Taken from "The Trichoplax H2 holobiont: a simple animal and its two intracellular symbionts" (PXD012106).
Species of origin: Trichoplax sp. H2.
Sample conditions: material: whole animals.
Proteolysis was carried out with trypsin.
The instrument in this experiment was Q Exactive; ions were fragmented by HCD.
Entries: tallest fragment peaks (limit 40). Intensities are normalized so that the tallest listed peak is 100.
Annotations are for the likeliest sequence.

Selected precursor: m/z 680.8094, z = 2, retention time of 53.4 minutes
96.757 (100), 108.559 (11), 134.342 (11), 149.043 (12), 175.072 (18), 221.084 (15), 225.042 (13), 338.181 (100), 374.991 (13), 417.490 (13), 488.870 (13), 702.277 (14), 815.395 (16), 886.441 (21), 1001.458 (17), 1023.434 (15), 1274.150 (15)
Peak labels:
338.181  y2
1023.434  b9
Top hit: NSTINESNYYR
Posterior probability: 60%
Neutral mass: 1359.604 Da